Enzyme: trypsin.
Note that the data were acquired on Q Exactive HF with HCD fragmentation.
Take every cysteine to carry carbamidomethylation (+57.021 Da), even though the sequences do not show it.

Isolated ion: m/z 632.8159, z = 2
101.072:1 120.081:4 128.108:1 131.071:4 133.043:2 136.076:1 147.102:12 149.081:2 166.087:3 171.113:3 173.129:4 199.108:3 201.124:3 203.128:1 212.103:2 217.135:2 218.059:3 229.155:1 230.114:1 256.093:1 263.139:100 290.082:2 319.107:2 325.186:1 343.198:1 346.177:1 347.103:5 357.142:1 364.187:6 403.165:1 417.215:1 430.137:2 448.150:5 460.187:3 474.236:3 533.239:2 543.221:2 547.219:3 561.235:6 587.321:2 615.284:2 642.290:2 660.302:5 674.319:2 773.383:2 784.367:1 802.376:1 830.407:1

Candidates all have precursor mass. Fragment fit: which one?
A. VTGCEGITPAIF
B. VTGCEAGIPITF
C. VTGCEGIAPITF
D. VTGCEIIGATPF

Answer: D
Matched b and y ions: 3 for A, 3 for B, 3 for C and 8 for D.

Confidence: 99%
Fragment annotation: y1 166.087, y2 263.139, y3 364.187, b2 201.124, b5 547.219, b6 660.302, b7 773.383, b8 830.407, y3-H2O 346.177, y4-H2O 417.215, y5-H2O 474.236, y6-H2O 587.321, b6-H2O 642.290, a2 173.129, internal IG 171.113, internal TP 199.108, internal GAT-H2O 212.103, internal GC 218.059, internal GAT 230.114, internal CE 290.082, internal TGC 319.107, internal IGAT 343.198, internal GCE 347.103, internal CEI 403.165, internal TGCE 448.150, internal GCEI 460.187, imm F 120.081, imm C(cam) 133.043